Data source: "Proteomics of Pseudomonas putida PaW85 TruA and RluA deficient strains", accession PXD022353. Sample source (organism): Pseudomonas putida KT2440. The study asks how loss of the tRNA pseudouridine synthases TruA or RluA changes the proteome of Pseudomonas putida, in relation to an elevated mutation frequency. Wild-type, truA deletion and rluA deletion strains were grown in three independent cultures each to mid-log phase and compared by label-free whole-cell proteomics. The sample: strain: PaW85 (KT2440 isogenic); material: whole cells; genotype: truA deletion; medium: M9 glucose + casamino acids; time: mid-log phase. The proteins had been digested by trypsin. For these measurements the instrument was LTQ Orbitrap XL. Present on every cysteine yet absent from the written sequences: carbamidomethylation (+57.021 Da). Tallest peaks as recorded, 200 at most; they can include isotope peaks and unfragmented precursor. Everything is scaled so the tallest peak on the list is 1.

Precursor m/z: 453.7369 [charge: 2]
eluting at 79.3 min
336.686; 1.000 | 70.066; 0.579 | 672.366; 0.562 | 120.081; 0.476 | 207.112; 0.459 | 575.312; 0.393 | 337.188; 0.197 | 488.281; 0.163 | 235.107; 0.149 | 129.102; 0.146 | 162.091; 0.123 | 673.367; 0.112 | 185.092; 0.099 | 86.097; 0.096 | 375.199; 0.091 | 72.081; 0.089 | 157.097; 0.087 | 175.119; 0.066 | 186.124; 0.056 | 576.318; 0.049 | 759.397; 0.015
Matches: {"FSPSLAER": 0.99}
Modifications: none | Source protein: GTPase Obg (obg, Q88Q08) | Protein positions: 269-276 | Residues whose order the peaks leave open: A6-E7
Explained peaks: 336.69 (y6++), 70.07 (imm(P)), 672.37 (y6), 120.08 (imm(F)), 207.11 (a2), 575.31 (y5), 337.19 (y6++ iso1), 488.28 (y4), 235.11 (b2), 673.37 (y6 iso1), 185.09 (int SP), 86.10 (imm(L/I)), 375.20 (y3), 157.10 (int SP-CO), 175.12 (y1), 576.32 (y5 iso1), 759.40 (y7)